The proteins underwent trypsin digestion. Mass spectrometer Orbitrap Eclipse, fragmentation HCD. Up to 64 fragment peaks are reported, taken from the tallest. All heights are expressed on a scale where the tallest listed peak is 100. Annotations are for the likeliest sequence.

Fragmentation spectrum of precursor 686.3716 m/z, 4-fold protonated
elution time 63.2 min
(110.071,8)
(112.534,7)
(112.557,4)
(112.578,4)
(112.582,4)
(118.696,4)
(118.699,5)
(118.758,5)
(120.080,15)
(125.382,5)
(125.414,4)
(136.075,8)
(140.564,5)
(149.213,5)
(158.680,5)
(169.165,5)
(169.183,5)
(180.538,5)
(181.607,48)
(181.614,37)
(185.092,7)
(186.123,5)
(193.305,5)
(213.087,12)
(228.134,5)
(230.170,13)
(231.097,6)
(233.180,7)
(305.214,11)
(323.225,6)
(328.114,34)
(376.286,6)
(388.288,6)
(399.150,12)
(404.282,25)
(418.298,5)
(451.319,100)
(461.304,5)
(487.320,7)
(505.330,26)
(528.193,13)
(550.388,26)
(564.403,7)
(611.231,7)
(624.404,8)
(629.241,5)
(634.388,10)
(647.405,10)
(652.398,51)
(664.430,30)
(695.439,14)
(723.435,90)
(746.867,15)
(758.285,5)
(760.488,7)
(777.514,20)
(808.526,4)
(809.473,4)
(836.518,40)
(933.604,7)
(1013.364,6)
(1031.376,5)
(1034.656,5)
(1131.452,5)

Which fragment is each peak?
| m/z | ion |
|---|---|
| 451.319 | y1 |
| 550.388 | y2 |
| 664.430 | y3 |
| 777.514 | y4 |
| 933.604 | y6 |
| 1034.656 | y7 |
| 404.282 | b1 |
| 505.330 | b2 |
| 652.398 | b3 |
| 723.435 | b4 |
| 836.518 | b5 |
| 647.405 | y3-NH3 |
| 760.488 | y4-NH3 |
| 487.320 | b2-H2O |
| 634.388 | b3-H2O |
| 376.286 | a1 |
| 624.404 | a3 |
| 695.439 | a4 |
| 808.526 | a5 |
| 185.092 | int(PD-CO) |
| 213.087 | int(PD) |
| 228.134 | int(LN) |
| 231.097 | int(ET) |
| 328.114 | int(PDD) |
| 399.150 | int(PDDA) |
| 528.193 | int(PDDAE) |
| 629.241 | int(PDDAET) |
| 120.080 | F immonium |
| 305.214 | tag ion |

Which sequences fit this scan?
[+304.2071]-VTFALPDDAETEDTGVLNVK[+304.2071] (firm)

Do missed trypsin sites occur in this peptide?
Count: 0.

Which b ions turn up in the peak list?
b1, b2, b3, b4 and b5.

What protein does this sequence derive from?
U3 small nucleolar ribonucleoprotein protein MPP10 (MPHOSPH10, O00566), residues 331 to 350.

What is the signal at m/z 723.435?
m/z 723.435 is assigned as b4, that is, the first 4 residues (VTFA), charge 1+.